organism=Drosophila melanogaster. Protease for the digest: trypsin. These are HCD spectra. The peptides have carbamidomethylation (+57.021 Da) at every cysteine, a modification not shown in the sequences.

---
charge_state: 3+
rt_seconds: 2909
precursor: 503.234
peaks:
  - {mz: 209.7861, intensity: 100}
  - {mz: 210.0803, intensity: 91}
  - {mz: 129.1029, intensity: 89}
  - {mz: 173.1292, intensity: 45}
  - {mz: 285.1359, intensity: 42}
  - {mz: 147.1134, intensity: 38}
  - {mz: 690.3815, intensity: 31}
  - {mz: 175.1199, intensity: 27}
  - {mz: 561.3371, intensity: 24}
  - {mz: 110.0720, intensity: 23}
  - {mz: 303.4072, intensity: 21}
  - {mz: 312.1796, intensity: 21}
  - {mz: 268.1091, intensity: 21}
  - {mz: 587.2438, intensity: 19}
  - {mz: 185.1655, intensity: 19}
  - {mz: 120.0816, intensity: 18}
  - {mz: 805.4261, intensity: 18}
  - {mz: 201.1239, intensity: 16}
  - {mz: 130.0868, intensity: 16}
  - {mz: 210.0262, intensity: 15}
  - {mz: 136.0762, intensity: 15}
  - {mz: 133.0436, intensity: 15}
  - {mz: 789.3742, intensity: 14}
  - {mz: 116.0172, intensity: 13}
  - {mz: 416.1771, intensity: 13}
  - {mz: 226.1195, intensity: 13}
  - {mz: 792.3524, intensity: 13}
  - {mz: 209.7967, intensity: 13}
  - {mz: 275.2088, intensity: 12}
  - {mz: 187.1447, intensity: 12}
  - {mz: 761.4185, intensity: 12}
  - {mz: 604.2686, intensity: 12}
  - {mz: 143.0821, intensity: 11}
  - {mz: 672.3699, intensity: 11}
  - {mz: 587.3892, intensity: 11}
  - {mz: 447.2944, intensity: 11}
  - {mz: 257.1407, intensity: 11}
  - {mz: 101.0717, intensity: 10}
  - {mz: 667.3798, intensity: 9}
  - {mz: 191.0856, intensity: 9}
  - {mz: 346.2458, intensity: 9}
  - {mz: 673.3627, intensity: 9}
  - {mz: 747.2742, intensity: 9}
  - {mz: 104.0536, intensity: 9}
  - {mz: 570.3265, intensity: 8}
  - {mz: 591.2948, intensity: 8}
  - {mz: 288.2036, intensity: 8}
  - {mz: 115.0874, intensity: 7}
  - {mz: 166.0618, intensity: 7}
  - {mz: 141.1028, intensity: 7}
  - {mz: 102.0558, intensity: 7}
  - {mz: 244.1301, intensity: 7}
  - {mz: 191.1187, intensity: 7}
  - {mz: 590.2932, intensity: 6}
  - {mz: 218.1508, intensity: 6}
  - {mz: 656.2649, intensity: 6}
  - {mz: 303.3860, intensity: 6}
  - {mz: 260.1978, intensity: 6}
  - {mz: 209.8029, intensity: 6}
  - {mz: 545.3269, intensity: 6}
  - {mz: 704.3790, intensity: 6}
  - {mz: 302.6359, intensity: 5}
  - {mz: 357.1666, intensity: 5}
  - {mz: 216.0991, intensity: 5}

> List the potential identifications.
1. FHMGNCAENTAKK (high, 99%)

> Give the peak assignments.
| m/z | ion |
|---|---|
| 102.0558 | imm E |
| 104.0536 | imm M |
| 110.0720 | imm H |
| 120.0816 | imm F |
| 129.1029 | y1-H2O |
| 130.0868 | y1-NH3 |
| 133.0436 | imm C(cam) |
| 147.1134 | y1 |
| 257.1407 | a2 |
| 275.2088 | y2 |
| 285.1359 | b2 |
| 346.2458 | y3 |
| 416.1771 | b3 |
| 447.2944 | y4 |
| 561.3371 | y5 |
| 587.2438 | b5 |
| 672.3699 | y6-H2O |
| 690.3815 | y6 |
| 747.2742 | b6 |
| 761.4185 | y7 |

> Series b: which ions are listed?
b2, b3, b5 and b6.

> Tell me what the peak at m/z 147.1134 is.
Identity of m/z 147.1134: y1 - the last residue (K), charge 1+.

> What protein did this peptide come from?
Acetyl-CoA acetyltransferase 1, isoform A (Acat1, Q9W3N9), residues 174 to 186.